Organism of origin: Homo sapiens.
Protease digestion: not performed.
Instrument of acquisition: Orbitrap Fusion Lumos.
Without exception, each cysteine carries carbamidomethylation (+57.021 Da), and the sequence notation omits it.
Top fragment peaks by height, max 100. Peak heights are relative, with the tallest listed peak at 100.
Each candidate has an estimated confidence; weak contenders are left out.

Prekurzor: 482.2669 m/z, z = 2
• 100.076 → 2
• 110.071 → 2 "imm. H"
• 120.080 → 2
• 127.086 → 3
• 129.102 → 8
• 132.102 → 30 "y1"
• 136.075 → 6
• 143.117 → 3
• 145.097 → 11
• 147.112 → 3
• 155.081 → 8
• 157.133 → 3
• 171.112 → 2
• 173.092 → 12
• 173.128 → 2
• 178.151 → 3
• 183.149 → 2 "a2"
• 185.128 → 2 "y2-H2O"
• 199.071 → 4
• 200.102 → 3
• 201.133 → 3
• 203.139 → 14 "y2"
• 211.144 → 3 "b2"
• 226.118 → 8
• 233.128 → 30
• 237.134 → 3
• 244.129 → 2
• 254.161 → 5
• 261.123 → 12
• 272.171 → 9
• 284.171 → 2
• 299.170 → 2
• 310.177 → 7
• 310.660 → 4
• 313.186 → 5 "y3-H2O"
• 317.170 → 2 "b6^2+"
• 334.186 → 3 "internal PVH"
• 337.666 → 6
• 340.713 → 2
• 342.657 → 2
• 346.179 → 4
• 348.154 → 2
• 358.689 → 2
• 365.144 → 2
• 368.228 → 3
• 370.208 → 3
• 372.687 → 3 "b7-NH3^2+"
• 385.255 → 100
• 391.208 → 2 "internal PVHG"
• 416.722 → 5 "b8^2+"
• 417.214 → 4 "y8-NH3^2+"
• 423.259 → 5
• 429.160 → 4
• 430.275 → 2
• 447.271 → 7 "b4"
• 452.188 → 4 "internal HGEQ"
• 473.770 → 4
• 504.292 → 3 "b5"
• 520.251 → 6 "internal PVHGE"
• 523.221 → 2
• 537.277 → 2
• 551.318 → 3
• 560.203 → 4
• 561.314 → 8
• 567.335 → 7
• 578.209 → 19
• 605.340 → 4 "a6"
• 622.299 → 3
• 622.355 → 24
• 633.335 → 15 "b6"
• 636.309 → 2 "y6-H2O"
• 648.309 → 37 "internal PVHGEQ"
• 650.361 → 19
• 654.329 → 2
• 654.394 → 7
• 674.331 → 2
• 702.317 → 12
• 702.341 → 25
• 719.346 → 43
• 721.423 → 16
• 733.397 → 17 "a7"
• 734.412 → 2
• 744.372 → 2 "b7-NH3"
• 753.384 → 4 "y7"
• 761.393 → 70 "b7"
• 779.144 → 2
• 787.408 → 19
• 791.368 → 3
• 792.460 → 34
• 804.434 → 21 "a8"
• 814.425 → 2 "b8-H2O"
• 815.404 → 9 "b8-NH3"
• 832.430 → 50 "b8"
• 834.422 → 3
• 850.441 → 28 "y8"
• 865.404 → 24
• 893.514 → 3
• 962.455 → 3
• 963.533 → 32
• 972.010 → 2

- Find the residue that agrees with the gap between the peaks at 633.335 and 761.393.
  Observed 128.058, residue mass 128.059, matched to glutamine (Q).

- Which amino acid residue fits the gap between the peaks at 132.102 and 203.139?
  The spacing comes out at 71.037. That corresponds to alanine (A), residue mass 71.037.

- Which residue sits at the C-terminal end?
  L/I, that is, leucine or isoleucine.

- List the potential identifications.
  LPVHGEQAL
Conf.: firm
Probable co-eluting peptide: ATAVAQLYK (2+, m/z 482.78): y1 147.112, b2 173.092, b3 244.129, y2 310.177, y3 423.259, y4 551.318, y5 622.355, y6 721.423, y7 792.460